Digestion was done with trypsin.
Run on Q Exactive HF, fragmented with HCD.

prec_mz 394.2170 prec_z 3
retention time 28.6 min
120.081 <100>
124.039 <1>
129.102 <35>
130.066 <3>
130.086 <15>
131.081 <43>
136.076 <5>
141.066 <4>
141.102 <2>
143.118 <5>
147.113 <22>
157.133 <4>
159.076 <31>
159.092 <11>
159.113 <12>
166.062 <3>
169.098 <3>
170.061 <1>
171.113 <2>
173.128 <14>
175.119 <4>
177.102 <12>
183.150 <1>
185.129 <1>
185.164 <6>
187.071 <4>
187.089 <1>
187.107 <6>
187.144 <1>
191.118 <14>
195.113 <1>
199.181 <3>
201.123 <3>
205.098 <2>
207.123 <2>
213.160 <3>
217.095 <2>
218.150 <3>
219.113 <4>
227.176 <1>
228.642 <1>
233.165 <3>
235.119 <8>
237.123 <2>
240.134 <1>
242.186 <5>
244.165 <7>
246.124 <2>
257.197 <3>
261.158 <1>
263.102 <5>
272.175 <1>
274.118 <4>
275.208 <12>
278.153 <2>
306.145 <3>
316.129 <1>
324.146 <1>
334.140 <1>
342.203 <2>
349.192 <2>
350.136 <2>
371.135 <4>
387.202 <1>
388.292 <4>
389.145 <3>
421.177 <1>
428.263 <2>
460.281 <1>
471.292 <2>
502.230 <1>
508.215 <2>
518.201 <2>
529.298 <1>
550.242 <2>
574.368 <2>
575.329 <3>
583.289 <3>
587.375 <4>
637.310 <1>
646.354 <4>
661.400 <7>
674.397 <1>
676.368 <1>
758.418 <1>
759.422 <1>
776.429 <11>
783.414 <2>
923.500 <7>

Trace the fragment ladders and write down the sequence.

For precursor m/z 394.2170 and charge 3+: neutral mass 1179.629 Da.

y series from the C-terminal end, starting value H2O + H+ (19.018):
y1 147.113: +128.095 = K
y2 275.208: +128.095 = K
y3 388.292: +113.084 = L/I
y4 574.368: +186.076 = W
y5 661.400: +87.032 = S
y6 776.429: +115.029 = D
y7 923.500: +147.071 = F
Subtract the last y ion from the whole peptide (MH+): 257.14 = perhaps E + K, or R + T (order unknown)

The steps fix {257.14}FDSWLKK, where a mass stands for residues that they leave open. L is written for L/I.

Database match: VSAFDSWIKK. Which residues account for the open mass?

257.14 = VSA (calculated 257.138)
The peptide's calculated mass is 1179.629 Da.

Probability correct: 99%
Fragment assignments:
120.081  F immonium
129.102  y1-H2O
130.086  y1-NH3
131.081  int(SA-CO)
141.066  int(SA-H2O)
147.113  y1
159.076  int(SA)
159.092  W immonium
159.113  a2
169.098  b2-H2O
187.107  b2
191.118  int(AF-CO)
219.113  int(AF)
240.134  b3-H2O
242.186  int(IK)
246.124  int(SW-CO)
257.197  y2-H2O
263.102  int(FD)
274.118  int(SW)
275.208  y2
306.145  int(SAF)
334.140  int(AFD)
350.136  int(FDS)
371.135  int(DSW-H2O)
387.202  b4-H2O
388.292  y3
389.145  int(DSW)
428.263  int(WIK)
502.230  b5-H2O
574.368  y4
661.400  y5
758.418  y6-H2O
776.429  y6
923.500  y7